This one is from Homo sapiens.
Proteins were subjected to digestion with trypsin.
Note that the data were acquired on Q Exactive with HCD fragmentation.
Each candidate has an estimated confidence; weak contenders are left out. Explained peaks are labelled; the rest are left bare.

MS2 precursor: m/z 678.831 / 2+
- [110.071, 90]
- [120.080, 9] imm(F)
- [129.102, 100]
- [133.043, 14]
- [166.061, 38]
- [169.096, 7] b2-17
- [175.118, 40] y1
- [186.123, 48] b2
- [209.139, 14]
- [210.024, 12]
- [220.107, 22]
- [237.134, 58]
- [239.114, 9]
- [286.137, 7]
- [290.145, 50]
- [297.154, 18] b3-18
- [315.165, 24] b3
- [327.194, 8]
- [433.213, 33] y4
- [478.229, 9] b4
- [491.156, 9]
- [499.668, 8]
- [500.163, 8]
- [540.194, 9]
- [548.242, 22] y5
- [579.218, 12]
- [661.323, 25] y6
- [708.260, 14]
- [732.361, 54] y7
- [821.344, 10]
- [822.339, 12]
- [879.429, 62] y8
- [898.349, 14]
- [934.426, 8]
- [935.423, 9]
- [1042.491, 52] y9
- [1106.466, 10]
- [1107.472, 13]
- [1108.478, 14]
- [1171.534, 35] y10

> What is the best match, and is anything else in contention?
1. GKEYFAIDNSGR [very strong, 99%]

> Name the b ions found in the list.
b2, b3 and b4.

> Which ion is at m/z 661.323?
Peak at m/z 661.323, assigned y6: the last 6 residues (IDNSGR), charge 1+.

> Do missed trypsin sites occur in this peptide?
The peptide has 1, after K2.

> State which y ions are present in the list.
y1, y4, y5, y6, y7, y8, y9 and y10.